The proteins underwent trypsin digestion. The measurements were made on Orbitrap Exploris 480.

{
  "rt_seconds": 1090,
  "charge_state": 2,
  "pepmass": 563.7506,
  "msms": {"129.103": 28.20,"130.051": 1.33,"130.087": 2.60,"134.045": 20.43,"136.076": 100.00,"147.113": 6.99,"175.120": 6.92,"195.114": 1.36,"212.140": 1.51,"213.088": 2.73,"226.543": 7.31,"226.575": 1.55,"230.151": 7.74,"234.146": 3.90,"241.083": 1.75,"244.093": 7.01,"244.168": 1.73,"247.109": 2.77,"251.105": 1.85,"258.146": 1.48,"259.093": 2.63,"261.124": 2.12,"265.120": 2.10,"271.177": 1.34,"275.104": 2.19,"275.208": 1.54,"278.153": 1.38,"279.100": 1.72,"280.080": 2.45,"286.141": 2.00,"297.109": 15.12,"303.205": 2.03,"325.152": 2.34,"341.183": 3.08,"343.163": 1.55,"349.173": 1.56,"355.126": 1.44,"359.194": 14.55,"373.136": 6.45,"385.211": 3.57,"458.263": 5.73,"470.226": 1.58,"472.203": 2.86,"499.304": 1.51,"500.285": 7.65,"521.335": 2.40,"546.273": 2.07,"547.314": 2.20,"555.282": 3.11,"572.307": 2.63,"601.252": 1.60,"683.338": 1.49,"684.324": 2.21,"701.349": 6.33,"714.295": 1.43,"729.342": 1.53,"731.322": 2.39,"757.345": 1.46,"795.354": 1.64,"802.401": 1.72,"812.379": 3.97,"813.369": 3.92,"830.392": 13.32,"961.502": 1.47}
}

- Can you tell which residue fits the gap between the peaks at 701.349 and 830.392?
  The spacing of 129.043 matches glutamate (E), whose residue mass is 129.043.

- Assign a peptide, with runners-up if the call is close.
  TKEVNEEYD (very strong, 98%)

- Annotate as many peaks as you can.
  136.076 imm Y; 134.045 y1; 297.109 y2; 359.194 b3; 830.392 b7; 230.151 b2; 244.093 int(NE); 373.136 int(NEE); 701.349 b6; 458.263 b4; 812.379 b7-H2O; 813.369 b7-NH3; 555.282 b5-NH3; 341.183 b3-H2O; 472.203 int(EVNE); 259.093 int(EE); 572.307 b5; 325.152 int(EVN-H2O); 684.324 b6-NH3; 241.083 int(EE-H2O); 279.100 y2-H2O; 802.401 a7; 343.163 int(EVN); 212.140 b2-H2O; 683.338 b6-H2O; 258.146 int(KE); 355.126 int(NEE-H2O)

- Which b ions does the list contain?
  b2, b3, b4, b5, b6 and b7.

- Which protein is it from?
  histidine kinase (Ferpe_1515, H9UDJ0), residues 192 to 200.